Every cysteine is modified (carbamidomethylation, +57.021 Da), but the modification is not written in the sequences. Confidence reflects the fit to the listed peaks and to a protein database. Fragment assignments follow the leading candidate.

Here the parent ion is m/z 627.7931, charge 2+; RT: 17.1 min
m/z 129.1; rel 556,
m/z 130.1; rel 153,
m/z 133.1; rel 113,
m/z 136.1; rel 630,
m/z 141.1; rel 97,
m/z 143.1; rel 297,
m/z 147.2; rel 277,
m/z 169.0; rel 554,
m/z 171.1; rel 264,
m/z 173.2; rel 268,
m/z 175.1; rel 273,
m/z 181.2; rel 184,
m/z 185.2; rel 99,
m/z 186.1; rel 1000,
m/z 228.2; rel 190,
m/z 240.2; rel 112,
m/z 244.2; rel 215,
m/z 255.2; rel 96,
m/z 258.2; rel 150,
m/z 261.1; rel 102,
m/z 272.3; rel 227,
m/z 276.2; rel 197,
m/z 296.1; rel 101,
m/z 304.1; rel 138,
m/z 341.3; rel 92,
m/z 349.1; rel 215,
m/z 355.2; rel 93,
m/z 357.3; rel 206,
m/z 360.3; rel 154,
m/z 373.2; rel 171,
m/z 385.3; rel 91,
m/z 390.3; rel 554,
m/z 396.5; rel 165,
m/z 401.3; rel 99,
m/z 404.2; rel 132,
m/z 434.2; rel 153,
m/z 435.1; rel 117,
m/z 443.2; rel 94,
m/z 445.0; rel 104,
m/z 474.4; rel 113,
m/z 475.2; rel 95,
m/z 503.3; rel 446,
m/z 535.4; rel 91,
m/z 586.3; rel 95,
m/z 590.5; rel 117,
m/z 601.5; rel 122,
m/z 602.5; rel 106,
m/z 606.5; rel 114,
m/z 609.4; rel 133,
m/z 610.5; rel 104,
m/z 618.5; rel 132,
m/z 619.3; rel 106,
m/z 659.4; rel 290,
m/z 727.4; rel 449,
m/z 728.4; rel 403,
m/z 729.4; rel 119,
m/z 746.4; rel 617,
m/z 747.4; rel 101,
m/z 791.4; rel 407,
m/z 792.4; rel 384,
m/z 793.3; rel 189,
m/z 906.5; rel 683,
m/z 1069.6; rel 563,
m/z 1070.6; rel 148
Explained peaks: y1-H2O (129.1) | Imm-Y (136.1) | y1 (147.2) | b2-NH3 (169.0) | b2 (186.1) | y2-H2O (258.2) | y2 (276.2) | b3 (349.1) | y3-NH3 (373.2) | y3 (390.3) | y4 (503.3) | y9++ (535.4) | y6 (659.4) | y7 (746.4) | y7 iso1 (747.4) | y8 (906.5) | y9 (1069.6) | y9 iso1 (1070.6)
Best candidate: GQYCSGVINEK [0.99]
Precursor error: +0.5 ppm
Backbone bonds with an ion: 8 of 10
Stretches of unproven order: G1-Q2, G6-V7

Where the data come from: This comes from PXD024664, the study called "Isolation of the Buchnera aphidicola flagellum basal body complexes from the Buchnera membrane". The sample was prepared from Buchnera aphidicola str. APS (Acyrthosiphon pisum). Recorded for this sample: strain: APS (symbiont of Acyrthosiphon pisum); material: Buchnera cells isolated from pea aphids; host: Acyrthosiphon pisum line LSR1, 4th instar. Digestion: trypsin. For these measurements the instrument was Orbitrap Fusion. The fragment scans are low resolution (about ±0.5 m/z).